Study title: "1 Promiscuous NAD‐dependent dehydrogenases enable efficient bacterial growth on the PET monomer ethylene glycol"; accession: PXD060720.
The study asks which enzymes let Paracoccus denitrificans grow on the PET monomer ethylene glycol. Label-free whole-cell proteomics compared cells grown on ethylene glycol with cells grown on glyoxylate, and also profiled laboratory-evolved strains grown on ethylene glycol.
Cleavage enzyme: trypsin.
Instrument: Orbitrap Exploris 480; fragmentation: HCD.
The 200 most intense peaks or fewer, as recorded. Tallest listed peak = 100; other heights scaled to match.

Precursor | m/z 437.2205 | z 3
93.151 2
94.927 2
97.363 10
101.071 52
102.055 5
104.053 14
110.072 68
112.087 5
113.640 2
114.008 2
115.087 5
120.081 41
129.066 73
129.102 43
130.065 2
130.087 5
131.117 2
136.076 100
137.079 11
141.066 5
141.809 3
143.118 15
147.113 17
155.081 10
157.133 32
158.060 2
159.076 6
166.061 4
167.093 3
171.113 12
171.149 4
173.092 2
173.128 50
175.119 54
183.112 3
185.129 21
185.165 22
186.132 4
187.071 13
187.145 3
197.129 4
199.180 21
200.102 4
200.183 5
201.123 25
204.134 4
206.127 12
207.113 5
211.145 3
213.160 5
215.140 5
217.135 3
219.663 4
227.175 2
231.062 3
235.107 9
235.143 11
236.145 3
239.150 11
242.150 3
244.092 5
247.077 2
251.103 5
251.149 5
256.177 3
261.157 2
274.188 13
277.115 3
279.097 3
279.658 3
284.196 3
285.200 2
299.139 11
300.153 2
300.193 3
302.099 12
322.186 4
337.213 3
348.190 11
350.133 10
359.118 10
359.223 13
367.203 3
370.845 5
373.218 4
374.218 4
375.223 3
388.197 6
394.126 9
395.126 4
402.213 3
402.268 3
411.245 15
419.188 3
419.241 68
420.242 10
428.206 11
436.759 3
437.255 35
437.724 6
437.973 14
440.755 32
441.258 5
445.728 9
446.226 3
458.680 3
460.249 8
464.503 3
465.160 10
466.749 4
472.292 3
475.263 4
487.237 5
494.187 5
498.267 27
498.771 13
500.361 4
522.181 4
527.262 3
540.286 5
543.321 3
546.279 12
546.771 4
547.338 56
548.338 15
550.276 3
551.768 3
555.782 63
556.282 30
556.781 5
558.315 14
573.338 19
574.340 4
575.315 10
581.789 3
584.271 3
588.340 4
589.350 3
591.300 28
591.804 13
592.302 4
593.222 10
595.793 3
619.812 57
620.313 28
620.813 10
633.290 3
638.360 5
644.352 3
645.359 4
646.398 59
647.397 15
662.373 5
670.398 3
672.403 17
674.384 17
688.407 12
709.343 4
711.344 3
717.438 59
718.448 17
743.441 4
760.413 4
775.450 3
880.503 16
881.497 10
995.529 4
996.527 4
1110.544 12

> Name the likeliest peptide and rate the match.
AGADDYAVKPFR
Reliability: very high

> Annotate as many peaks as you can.
101.07 (a2); 112.09 (immonium R-NH3); 120.08 (immonium F); 129.07 (b2); 136.08 (immonium Y); 137.08 (immonium Y M+1); 143.12 (int(AV-CO)); 159.08 (int(AD-CO)); 171.11 (int(AV)); 175.12 (y1); 187.07 (int(AD)); 200.10 (b3); 207.11 (int(YA-CO)); 231.06 (int(DD)); 235.11 (int(YA)); 244.09 (int(GAD)); 251.10 (int(DY-CO)); 279.10 (int(DY)); 302.10 (int(ADD)); 322.19 (y2); 350.13 (int(DYA)); 359.12 (int(GADD)); 359.22 (y6++); 394.13 (int(DDY)); 395.13 (int(DDY) M+1); 402.21 (y3-NH3); 419.24 (y3); 420.24 (y3 M+1); 440.76 (y7++); 441.26 (y7++ M+1); 465.16 (int(ADDY)); 472.29 (int(VKPF)); 498.27 (y8++); 498.77 (y8++ M+1); 546.77 (y9-H2O++); 547.34 (y4); 548.34 (y4 M+1); 555.78 (y9++); 556.28 (y9++ M+1); 556.78 (y9++ M+2); 591.30 (y10++); 591.80 (y10++ M+1); 592.30 (y10++ M+2); 593.22 (b6); 619.81 (y11++); 620.31 (y11++ M+1); 620.81 (y11++ M+2); 646.40 (y5); 647.40 (y5 M+1); 717.44 (y6); 718.45 (y6 M+1); 880.50 (y7); 995.53 (y8); 996.53 (y8 M+1); 1110.54 (y9)

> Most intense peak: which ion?
For m/z 136.076, the assignment is immonium Y: the immonium ion of tyrosine.